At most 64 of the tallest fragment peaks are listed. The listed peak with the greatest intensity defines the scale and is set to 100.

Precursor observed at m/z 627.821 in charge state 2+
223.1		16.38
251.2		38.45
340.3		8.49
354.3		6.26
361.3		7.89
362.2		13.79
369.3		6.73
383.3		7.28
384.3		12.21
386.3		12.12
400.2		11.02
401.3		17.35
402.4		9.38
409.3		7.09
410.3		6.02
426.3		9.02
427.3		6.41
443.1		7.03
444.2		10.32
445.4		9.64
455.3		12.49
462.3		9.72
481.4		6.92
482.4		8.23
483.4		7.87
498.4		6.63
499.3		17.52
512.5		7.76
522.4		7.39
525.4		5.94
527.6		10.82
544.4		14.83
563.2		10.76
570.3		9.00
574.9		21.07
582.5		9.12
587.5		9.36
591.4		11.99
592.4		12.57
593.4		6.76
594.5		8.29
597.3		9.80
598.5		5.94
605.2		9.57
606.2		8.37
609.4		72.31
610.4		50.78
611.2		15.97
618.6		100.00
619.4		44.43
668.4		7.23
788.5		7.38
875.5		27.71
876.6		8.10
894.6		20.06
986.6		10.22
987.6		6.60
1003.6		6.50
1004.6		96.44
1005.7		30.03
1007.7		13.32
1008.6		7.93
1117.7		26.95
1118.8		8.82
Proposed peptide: HLESNSPEITK
Confidence: 0.99
Modifications: none; Theoretical neutral mass: 1253.6252 Da; Protein match: Xylose repressor (xylR, P94490); Neutral mass: 1253.627 Da; Residues the ladder does not order: N5-S6, T10-K11
Interpreted peaks: {"y3": 361.3, "y5": 587.5, "y7": 788.5, "y8": 875.5, "y9": 1004.6, "y10": 1117.7, "b2": 251.2, "b6": 668.4, "b7++": 383.3, "b8": 894.6, "b9": 1007.7, "y9-H2O": 986.6, "b3-H2O": 362.2, "b5-H2O": 563.2, "a2": 223.1, "precursor-H2O++": 618.6, "y8 M+1": 876.6, "y9 M+1": 1005.7, "b9 M+1": 1008.6, "y10 M+1": 1118.8}

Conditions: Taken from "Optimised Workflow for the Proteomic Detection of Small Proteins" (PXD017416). The sample derives from Bacillus subtilis subsp. subtilis str. 168. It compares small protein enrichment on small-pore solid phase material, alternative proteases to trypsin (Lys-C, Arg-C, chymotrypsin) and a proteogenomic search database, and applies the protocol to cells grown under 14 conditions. Peptides were produced with trypsin as the protease. For these spectra the fragmentation method was CID. MS2 resolution: low (0.5 m/z tolerance).